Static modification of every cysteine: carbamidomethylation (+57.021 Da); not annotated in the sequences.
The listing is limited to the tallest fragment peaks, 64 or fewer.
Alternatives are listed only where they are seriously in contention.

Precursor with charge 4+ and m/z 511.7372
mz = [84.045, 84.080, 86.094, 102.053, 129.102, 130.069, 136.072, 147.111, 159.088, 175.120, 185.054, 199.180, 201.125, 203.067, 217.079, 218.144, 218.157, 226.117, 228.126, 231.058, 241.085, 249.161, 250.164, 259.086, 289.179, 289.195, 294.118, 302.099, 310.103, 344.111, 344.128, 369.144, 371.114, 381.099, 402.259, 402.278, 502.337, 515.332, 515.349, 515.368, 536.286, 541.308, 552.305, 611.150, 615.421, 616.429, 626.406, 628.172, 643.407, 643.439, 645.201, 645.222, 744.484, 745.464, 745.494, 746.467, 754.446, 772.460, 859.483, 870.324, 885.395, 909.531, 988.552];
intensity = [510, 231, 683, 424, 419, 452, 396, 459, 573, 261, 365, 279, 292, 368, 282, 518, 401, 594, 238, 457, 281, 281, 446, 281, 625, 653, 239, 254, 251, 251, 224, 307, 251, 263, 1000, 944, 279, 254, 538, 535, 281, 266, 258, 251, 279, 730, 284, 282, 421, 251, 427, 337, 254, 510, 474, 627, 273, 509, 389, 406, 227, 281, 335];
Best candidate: DDANNDPQWSEEQLIAAK
Confidence: 99%
Next best: none found
PTMs: none
Formula: C86H130N24O34
Calculated mass: 2042.9181 Da
Share of listed intensity explained: 37%
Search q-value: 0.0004
From protein: Bifunctional phosphoribosylaminoimidazole carboxylase/phosphoribosylaminoimidazole succinocarboxamide synthetase (PAICS, P22234)
Protein positions: 132-149
Protein's organism: Homo sapiens
Order not shown by the fragments: N4-D6, P7-Q8, W9-E11
Matched peaks:
ion	m/z
y1	147.111
y2	218.144
y3	289.179
y4	402.278
y5	515.349
y6	643.407
y7	772.460
b2	231.058
b3	302.099
b6	645.201
b8	870.324
y1-H2O	129.102
y2-NH3	201.125
y7-H2O	754.446
b6-NH3	628.172
a2	203.067
immonium K-NH3	84.080
immonium L/I	86.094
immonium E	102.053
immonium W	159.088

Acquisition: The sample was taken from Homo sapiens. Tryptic peptides from 4 µg cell lysate, injected onto 2 m monolithic silica C18 capillary column (100 µm i.d.), 8 h gradient at 500 nL/min, TripleTOF 5600. The sample: material: induced pluripotent stem cells; strain: 32R1-P32. Proteolytic enzyme: trypsin. Acquisition instrument: TripleTOF 5600.